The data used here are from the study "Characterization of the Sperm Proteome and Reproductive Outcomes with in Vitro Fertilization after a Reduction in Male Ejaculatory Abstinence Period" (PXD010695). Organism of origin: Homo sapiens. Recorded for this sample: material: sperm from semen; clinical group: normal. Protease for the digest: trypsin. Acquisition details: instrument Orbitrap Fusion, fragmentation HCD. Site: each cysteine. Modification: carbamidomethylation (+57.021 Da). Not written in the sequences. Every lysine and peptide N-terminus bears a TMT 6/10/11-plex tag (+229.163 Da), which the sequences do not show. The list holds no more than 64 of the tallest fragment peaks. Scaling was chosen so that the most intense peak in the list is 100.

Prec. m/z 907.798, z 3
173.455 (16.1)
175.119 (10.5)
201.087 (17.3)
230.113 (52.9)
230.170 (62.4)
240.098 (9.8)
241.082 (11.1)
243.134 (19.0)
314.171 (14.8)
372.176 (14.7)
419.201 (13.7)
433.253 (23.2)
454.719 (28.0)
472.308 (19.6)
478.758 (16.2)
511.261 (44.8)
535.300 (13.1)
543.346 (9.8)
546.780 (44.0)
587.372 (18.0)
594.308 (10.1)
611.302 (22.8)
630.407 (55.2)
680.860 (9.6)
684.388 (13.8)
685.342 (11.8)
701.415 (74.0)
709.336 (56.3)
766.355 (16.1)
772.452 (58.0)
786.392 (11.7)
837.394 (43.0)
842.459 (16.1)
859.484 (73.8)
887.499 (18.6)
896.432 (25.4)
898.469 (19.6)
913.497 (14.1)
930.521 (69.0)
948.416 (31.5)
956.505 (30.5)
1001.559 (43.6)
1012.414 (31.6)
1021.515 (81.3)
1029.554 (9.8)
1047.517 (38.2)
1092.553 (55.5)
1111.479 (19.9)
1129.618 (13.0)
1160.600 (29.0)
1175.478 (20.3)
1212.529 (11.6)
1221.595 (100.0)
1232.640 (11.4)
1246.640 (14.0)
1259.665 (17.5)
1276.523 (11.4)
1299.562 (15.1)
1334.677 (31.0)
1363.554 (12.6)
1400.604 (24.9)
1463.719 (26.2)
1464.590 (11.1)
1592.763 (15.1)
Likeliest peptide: YSNDGAALAELEEQAASANKPN
Confidence in the match: confident
Calculated mass: 2720.3659 Da; Matched intensity: 60%; Bonds covered: 17 of 21; Species: Homo sapiens; Measured neutral mass: 2720.372 Da; Peptide ends: one end was not made by the enzyme
Ion assignments:
b10	1221.595
b8	1021.515
y4	701.415
y6	859.484
y7	930.521
intact tag	230.170
y5	772.452
b4	709.336
b9	1092.553
y2	230.113
y8	1001.559
b6	837.394
b11	1334.677
b12	1463.719
internal NK	472.308
y15-H2O²⁺	898.469
internal EL	243.134
y3	587.372
internal AE	201.087
y6-NH3	842.459
b5	766.355
b13	1592.763
internal LAE	314.171
internal ELE	372.176
y7-NH3	913.497
b20²⁺	1246.640
y4-NH3	684.388
y9	1129.618
b3	594.308
internal ANK	543.346